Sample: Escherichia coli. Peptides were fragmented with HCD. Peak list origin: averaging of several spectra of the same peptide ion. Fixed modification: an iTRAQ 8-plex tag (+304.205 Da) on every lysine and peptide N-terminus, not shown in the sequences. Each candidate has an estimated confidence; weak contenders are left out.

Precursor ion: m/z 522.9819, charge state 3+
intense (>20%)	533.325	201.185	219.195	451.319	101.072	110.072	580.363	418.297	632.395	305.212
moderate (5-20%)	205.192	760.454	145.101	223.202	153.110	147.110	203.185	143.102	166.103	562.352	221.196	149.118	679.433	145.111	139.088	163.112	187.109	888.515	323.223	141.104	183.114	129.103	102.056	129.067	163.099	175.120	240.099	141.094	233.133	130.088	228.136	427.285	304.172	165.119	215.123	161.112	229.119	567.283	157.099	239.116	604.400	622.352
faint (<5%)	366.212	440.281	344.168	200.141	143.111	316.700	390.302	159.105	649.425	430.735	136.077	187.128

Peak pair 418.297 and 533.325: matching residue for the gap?
Gap of 115.028 observed, consistent with residue mass 115.027 for aspartate (D).

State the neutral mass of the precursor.
1565.924 Da, i.e. (m/z − 1.00728) × 3.

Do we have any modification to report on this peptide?
No, there is none to report.

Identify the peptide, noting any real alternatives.
* IDVQQVEK [99%]

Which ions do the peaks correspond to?
451.319 -> y1 | 580.363 -> y2 | 679.433 -> y3 | 418.297 -> b1 | 533.325 -> b2 | 632.395 -> b3 | 760.454 -> b4 | 888.515 -> b5 | 562.352 -> y2-H2O | 390.302 -> a1 | 604.400 -> a3 | 101.072 -> imm(Q) | 102.056 -> imm(E) | 305.212 -> whole tag